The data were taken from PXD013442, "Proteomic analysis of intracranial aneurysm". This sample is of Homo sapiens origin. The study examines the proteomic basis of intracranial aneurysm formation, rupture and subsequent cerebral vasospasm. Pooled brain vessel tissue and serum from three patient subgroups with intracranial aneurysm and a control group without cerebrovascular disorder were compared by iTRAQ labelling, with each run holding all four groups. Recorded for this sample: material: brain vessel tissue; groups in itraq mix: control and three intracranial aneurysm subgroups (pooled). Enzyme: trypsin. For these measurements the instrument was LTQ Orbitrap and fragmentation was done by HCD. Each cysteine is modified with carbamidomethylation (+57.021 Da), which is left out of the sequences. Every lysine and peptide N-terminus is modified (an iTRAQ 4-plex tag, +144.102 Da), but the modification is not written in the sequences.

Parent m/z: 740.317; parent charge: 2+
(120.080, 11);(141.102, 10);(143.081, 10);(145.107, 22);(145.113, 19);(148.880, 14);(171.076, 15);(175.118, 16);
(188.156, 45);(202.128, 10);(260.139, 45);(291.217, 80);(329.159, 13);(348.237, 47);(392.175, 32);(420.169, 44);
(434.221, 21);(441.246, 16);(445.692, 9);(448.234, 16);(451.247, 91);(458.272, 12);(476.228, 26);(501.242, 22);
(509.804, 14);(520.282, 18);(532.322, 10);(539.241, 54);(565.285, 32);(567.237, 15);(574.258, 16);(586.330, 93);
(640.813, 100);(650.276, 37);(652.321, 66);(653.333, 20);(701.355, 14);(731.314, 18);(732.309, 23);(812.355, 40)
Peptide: DCFTCSNCK (99%)
Modified residues: only the fixed ones; Share of listed intensity explained: 48%; Cleavages seen: 8 of 8; From protein: Four and a half LIM domains protein 1 (FHL1, Q13642); Species: Homo sapiens; Stretches of unproven order: none
Matched peaks:
  451.247 y(2)
  291.217 y(1)
  652.321 y(4)
  539.241 a(3)
  260.139 b(1)
  420.169 b(2)
  812.355 y(5)
  650.276 b(4)-H2O
  565.285 y(3)
  392.175 a(2)
  434.221 y(2)-NH3
  731.314 precursor-H2O²⁺
  567.237 b(3)
  120.080 F immonium